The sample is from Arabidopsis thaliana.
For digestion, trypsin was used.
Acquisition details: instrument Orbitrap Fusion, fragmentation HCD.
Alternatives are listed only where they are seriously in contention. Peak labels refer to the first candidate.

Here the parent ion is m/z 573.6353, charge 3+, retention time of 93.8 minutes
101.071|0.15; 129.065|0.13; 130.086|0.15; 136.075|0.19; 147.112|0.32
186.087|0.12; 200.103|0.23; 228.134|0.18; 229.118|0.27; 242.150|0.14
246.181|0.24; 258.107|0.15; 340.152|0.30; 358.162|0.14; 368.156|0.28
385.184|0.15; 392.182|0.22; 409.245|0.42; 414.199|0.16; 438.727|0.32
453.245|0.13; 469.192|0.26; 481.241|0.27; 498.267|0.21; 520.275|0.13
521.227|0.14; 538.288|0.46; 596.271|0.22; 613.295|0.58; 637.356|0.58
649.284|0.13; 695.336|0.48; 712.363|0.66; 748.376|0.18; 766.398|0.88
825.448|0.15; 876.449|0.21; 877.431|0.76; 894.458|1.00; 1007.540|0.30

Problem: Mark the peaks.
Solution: 894.46 (y7), 766.40 (y6), 877.43 (y7-NH3), 712.36 (b8), 637.36 (y5), 613.30 (b7), 695.34 (b8-NH3), 538.29 (y4), 409.25 (y3), 147.11 (y1), 438.73 (y7-H2O++), 1007.54 (y8), 340.15 (internal EVE-H2O), 368.16 (b5-NH3), 229.12 (internal LD), 481.24 (b6-NH3), 246.18 (y2), 200.10 (b3), 596.27 (b7-NH3), 392.18 (internal VEY), 498.27 (b6), 876.45 (y7-H2O), 136.08 (imm(Y)), 228.13 (internal NL), 414.20 (internal ANLD), 385.18 (b5), 101.07 (a2), 825.45 (b9), 258.11 (internal QE), 130.09 (y1-NH3), 242.15 (internal IQ), 358.16 (internal EVE), 521.23 (internal EVEY), 129.07 (b2), 520.28 (y4-H2O), 186.09 (internal AN)

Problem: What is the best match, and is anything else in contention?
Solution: {"AGAANLDVIQEVEYVK": "99%"}

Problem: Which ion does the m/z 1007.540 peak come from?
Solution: The peak at m/z 1007.540 is y8: the last 8 residues (IQEVEYVK), charge 1+.

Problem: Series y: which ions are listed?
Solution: y1, y2, y3, y4, y5, y6, y7 and y8.

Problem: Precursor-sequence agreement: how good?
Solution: That is an error of -2.7 ppm, since the calculated m/z is 573.6368.

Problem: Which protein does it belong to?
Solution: Putative DEAD-box ATP-dependent RNA helicase 43 (RH43, Q9SZB4), residues 317 to 332; number of other genes with the same peptide: 6.